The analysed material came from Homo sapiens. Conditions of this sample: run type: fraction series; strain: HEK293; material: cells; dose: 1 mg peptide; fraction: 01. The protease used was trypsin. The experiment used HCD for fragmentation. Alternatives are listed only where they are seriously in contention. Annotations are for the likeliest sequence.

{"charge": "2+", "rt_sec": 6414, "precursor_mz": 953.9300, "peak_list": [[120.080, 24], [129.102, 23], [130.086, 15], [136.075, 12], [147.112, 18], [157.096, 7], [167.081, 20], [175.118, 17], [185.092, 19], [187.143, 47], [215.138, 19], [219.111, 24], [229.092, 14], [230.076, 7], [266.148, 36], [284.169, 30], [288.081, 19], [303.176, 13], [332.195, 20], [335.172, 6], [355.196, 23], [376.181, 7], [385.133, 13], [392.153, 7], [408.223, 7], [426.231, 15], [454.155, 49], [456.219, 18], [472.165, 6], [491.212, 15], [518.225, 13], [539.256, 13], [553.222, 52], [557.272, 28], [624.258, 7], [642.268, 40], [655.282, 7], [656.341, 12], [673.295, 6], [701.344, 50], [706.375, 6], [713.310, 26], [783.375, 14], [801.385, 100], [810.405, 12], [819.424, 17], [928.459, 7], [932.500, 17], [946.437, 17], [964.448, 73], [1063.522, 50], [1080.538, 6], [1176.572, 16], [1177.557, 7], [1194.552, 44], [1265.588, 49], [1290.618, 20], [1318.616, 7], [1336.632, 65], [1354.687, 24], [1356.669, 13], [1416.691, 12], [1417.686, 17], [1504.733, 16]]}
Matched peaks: 120.080 (imm(F)), 129.102 (y1-H2O), 130.086 (y1-NH3), 136.075 (imm(Y)), 147.112 (y1), 157.096 (int. PS-CO), 167.081 (int. PS-H2O), 185.092 (int. PS), 284.169 (y2), 288.081 (b2), 355.196 (int. PSVA), 385.133 (b3), 426.231 (int. PSVAA), 454.155 (b4-H2O), 456.219 (y4), 472.165 (b4), 518.225 (int. PFTGD), 539.256 (y5-H2O), 553.222 (b5-H2O), 557.272 (y5), 624.258 (b6-H2O), 642.268 (b6), 655.282 (int. PFTGDH), 713.310 (b7), 783.375 (y7-H2O), 801.385 (y7), 810.405 (y15^2+), 946.437 (y8-H2O), 964.448 (y8), 1063.522 (y9), 1194.552 (y10), 1265.588 (y11), 1318.616 (y12-H2O), 1336.632 (y12), 1417.686 (y13-H2O), 1504.733 (y14-H2O)
First choice: [Carbamyl]-DEPSVAAMVYPFTGDHK (prob. 99%)
Molecular formula: C84H123N21O28S | Matched intensity: 68% | Cleavages seen: 13 of 16 | From protein: ATP-citrate synthase (ACLY, P53396) | Position in protein: 522-538 | Species: Homo sapiens | Residues whose order the peaks leave open: D1-E2, P11-F12, G14-D15